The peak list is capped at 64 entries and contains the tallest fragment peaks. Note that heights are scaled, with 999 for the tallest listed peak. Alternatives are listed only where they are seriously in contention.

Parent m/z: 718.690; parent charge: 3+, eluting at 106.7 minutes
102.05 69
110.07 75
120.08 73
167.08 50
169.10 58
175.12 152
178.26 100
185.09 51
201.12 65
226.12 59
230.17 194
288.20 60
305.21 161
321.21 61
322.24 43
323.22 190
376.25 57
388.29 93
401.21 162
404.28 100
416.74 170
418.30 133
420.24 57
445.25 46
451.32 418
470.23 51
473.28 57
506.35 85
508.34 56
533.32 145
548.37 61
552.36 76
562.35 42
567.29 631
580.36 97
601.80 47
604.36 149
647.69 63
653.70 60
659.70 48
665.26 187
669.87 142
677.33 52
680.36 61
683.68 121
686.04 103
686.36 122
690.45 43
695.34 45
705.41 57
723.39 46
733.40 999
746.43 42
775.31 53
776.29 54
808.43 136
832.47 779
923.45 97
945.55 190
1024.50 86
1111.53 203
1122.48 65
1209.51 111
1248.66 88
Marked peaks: {"y1 +R": 175.12, "y3 +PE": 401.21, "y5 +PS(ph)": 665.26, "y9": 1122.48, "y10 +S": 1209.51, "b1 +(tmtpro)-V": 404.28, "b2 +E": 533.32, "b3 +A": 604.36, "b4 +E": 733.40, "b5 +V": 832.47, "b6 +L": 945.55, "b9 +STD": 1248.66, "y4-H3PO4": 470.23, "y5-H3PO4": 567.29, "y6-H3PO4": 695.34, "y6-H2O": 775.31, "y6-NH3": 776.29, "y7-H3PO4": 808.43, "y8-H3PO4": 923.45, "y9-H3PO4": 1024.50, "y10-H3PO4": 1111.53, "a4": 705.41, "internal LS": 201.12, "internal QP": 226.12, "Imm-E": 102.05, "cleaved tag": 305.21}
Shortlist:
  (tmtpro)-VEAEVLSTDIQPS(ph)PER (0.99)
Monoisotopic mass: 2153.0578 Da | Explained intensity: 59% | Bonds covered: 11 of 15 | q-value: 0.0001

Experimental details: The sample: fraction: 7. Protease used: trypsin. Acquired with HCD fragmentation.